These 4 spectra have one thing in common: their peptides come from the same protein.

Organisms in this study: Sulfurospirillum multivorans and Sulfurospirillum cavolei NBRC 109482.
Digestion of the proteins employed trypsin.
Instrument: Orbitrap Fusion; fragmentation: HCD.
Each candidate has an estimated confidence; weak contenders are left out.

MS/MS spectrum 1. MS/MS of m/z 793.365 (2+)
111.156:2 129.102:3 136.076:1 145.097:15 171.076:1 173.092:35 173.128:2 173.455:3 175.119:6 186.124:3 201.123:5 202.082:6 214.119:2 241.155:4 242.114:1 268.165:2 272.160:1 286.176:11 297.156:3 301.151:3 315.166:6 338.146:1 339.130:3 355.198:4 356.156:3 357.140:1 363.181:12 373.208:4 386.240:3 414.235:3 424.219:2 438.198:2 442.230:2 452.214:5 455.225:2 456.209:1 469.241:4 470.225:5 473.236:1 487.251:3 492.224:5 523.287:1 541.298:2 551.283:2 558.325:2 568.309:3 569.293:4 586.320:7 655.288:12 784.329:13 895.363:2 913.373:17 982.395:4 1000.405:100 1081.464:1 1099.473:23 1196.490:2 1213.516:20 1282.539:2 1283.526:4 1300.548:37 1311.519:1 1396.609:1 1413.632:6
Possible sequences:
1. TALSNVSEEYEGMR [0.99]
Labelled peaks: 136.076: imm(Y); 145.097: a2; 173.092: b2; 173.128: LS-CO internal; 175.119: y1; 186.124: NV-CO internal; 201.123: LS internal; 202.082: SN internal; 214.119: NV internal; 268.165: b3-H2O; 272.160: ALS internal; 286.176: b3; 297.156: LSN-H2O internal; 301.151: SNV internal; 315.166: LSN internal; 355.198: b4-H2O; 363.181: y3; 373.208: b4; 414.235: LSNV internal; 469.241: b5-H2O; 470.225: b5-NH3; 487.251: b5; 492.224: y4; 558.325: a6; 568.309: b6-H2O; 569.293: b6-NH3; 586.320: b6; 655.288: y5; 784.329: y6; 895.363: y7-H2O; 913.373: y7; 982.395: y8-H2O; 1000.405: y8; 1081.464: y9-H2O; 1099.473: y9; 1196.490: y10-NH3; 1213.516: y10; 1282.539: y11-H2O; 1283.526: y11-NH3; 1300.548: y11; 1396.609: y12-NH3; 1413.632: y12

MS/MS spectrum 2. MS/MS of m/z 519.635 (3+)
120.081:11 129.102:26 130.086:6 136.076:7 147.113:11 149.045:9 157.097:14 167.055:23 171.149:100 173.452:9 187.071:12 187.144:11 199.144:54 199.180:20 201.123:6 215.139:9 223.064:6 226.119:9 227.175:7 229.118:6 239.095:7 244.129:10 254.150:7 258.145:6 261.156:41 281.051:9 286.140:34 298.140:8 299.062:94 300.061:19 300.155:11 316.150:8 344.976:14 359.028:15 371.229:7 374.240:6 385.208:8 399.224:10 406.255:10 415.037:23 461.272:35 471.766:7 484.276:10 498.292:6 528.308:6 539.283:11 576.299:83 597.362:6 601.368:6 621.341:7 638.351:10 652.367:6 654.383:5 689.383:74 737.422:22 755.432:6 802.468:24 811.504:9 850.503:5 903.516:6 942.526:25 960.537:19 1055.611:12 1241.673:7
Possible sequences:
1. VVVGELGTLIDSINK [0.99]
Labelled peaks: 129.102: y1-H2O; 130.086: y1-NH3; 147.113: y1; 157.097: VG internal; 171.149: a2; 187.071: GE internal; 187.144: TL-CO internal; 199.144: b2; 199.180: LI-CO internal; 201.123: SI internal; 215.139: TL internal; 227.175: LI internal; 229.118: ID internal; 244.129: y2-NH3; 261.156: y2; 286.140: VGE internal; 298.140: IDS-H2O internal; 300.155: GEL internal; 316.150: IDS internal; 374.240: y3; 385.208: VVGE internal; 399.224: VGEL internal; 461.272: y4; 471.766: y9-H2O^2+; 484.276: b5; 528.308: y10-H2O^2+; 576.299: y5; 597.362: b6; 621.341: y12-H2O^2+; 654.383: b7; 689.383: y6; 737.422: b8-H2O; 755.432: b8; 802.468: y7; 850.503: b9-H2O; 903.516: y8; 942.526: y9-H2O; 960.537: y9; 1055.611: y10-H2O; 1241.673: y12-H2O

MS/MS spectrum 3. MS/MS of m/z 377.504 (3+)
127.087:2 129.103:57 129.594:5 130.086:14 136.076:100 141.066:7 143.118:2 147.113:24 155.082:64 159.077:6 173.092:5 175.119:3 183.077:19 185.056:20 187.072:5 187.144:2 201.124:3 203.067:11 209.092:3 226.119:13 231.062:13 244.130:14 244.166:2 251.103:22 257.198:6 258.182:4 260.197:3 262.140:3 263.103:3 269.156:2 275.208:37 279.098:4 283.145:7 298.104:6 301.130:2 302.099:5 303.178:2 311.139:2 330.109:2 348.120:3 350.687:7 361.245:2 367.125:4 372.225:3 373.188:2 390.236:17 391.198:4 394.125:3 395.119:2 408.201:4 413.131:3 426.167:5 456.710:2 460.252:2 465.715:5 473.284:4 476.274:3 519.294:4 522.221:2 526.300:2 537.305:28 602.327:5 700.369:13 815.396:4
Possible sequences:
1. EADDYFDKK [0.99]
Labelled peaks: 129.103: y1-H2O; 129.594: y2-NH3^2+; 130.086: y1-NH3; 136.076: imm(Y); 147.113: y1; 159.077: AD-CO internal; 173.092: a2; 183.077: b2-H2O; 187.072: AD internal; 203.067: DD-CO internal; 231.062: DD internal; 244.130: DK internal; 251.103: DY-CO internal; 257.198: y2-H2O; 258.182: y2-NH3; 263.103: FD internal; 269.156: y4^2+; 275.208: y2; 279.098: DY internal; 283.145: YF-CO internal; 298.104: b3-H2O; 302.099: ADD internal; 311.139: YF internal; 350.687: y5^2+; 372.225: y3-H2O; 390.236: y3; 391.198: FDK internal; 394.125: DDY internal; 408.201: y6^2+; 413.131: b4-H2O; 426.167: DYF internal; 456.710: y7-H2O^2+; 465.715: y7^2+; 519.294: y4-H2O; 537.305: y4; 700.369: y5; 815.396: y6

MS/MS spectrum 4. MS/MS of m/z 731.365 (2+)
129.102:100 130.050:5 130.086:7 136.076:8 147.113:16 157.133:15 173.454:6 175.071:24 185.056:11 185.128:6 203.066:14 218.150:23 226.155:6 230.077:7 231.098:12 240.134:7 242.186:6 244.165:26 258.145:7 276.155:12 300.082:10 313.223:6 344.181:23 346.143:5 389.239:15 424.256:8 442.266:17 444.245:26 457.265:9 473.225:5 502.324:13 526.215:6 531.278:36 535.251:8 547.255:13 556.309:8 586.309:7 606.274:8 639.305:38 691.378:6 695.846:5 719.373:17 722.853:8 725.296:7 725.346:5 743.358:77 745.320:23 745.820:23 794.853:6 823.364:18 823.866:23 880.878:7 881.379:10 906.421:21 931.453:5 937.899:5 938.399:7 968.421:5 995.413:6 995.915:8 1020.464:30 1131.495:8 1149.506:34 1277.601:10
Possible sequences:
1. ALKENYPDSPEAK [0.99]
Labelled peaks: 129.102: y1-H2O; 130.086: y1-NH3; 136.076: imm(Y); 147.113: y1; 157.133: a2; 175.071: DS-CO internal; 185.056: DS-H2O internal; 185.128: b2; 203.066: DS internal; 218.150: y2; 240.134: KE-H2O internal; 242.186: LK internal; 258.145: KE internal; 313.223: b3; 424.256: b4-H2O; 442.266: b4; 444.245: y4; 526.215: PDSPE internal; 531.278: y5; 535.251: KENY internal; 556.309: b5; 639.305: y11^2+; 691.378: a6; 695.846: y12^2+; 719.373: b6; 722.853: precursor-NH3^2+; 725.346: y7-H2O; 743.358: y7; 906.421: y8; 931.453: b8; 1020.464: y9; 1131.495: y10-H2O; 1149.506: y10; 1277.601: y11

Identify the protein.
TPR repeat containing periplasmic protein (SMUL_0694, A0AA86DXE3, Sulfurospirillum multivorans).

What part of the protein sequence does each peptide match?
TALSNVSEEYEGMR (21-34), VVVGELGTLIDSINK (81-95), EADDYFDKK (152-160), ALKENYPDSPEAK (242-254).

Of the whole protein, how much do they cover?
That is 51 of 257 residues, so 20%.